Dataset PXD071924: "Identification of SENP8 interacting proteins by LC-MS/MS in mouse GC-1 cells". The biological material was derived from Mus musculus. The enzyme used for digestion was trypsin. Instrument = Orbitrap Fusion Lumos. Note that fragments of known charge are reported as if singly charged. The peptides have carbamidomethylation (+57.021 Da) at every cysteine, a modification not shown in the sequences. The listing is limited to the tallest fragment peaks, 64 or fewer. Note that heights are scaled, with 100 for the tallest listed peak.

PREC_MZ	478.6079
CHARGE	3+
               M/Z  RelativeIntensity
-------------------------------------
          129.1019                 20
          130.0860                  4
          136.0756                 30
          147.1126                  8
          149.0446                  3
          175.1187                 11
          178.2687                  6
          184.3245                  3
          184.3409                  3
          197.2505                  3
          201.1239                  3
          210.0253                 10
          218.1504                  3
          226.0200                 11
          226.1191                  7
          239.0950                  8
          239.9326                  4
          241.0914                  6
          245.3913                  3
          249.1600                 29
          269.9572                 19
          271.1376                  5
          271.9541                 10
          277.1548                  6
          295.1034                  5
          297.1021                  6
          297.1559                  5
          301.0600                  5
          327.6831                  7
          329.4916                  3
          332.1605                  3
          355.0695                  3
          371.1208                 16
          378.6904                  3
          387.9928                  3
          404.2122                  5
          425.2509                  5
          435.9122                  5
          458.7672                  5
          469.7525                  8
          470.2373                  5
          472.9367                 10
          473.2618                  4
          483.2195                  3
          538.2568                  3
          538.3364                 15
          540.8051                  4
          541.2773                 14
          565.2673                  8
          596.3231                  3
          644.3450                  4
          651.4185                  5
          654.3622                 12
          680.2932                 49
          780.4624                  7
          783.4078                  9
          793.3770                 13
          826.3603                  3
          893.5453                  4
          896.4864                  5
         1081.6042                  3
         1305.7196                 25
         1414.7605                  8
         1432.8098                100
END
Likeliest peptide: KPQALLELHQEK [secure, 99%]
Mods: none
Calculated monoisotopic mass: 1432.8038 Da
Bonds covered: 9 of 11
Protein match: Pre-mRNA-splicing factor SLU7 (Slu7, Q8BHJ9)
Neutral mass: 1432.802 Da
Stretches of unproven order: P2-Q3, Q10-E11
Labelled peaks:
- 129.10: y1-H2O
- 130.09: y1-NH3
- 147.11: y1
- 271.14: y4^2+
- 297.16: int(PQA)
- 327.68: y5^2+
- 404.21: y3
- 425.25: b4
- 435.91: y11^3+
- 472.94: parent-NH3^3+
- 538.34: b5
- 540.81: y9^2+
- 541.28: y4
- 596.32: y10-NH3^2+
- 651.42: b6
- 654.36: y5
- 780.46: b7
- 783.41: y6
- 893.55: b8
- 896.49: y7
- 1305.72: y11